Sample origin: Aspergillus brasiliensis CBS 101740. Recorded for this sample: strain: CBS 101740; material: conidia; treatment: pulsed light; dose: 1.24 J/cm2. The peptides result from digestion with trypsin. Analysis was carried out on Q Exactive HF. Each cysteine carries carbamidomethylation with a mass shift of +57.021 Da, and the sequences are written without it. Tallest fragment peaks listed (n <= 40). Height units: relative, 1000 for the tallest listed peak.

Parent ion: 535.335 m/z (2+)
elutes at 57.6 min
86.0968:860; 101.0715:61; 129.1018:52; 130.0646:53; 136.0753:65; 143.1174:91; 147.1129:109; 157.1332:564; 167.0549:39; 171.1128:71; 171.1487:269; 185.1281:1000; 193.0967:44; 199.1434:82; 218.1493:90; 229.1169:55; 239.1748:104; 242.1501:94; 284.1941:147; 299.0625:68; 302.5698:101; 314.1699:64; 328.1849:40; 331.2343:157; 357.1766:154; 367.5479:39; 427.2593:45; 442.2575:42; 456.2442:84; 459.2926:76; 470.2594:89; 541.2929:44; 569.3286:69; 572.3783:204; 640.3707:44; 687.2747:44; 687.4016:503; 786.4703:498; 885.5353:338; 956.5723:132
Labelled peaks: 147.1129 = y1 +K, 218.1493 = y2 +A, 331.2343 = y3 +L, 459.2926 = y4 +Q, 572.3783 = y5 +L, 687.4016 = y6 +D, 786.4703 = y7 +V, 885.5353 = y8 +V, 956.5723 = y9 +A, 185.1281 = b2 +LA, 284.1941 = b3 +V, 129.1018 = y1-H2O, 442.2575 = y4-NH3, 157.1332 = a2, 143.1174 = internal AV-CO, 171.1128 = internal AV, 171.1487 = internal VV-CO, 199.1434 = internal VV, 229.1169 = internal DL, 242.1501 = internal LQ, 314.1699 = internal VVD, 328.1849 = internal VDL, 357.1766 = internal DLQ, 456.2442 = internal VDLQ, 470.2594 = internal DLQL, 86.0968 = imm L/I, 101.0715 = imm Q
Top hit: LAVVDLQLAK (almost certain, 99%)
Calculated monoisotopic mass: 1068.6543 Da
Bond coverage: 9 of 9
Source protein: Catalase (ASPBRDRAFT_35995, A0A1L9UYS1)
Protein's organism: Aspergillus brasiliensis
Neutral mass: 1068.655 Da
Residues whose order the peaks leave open: none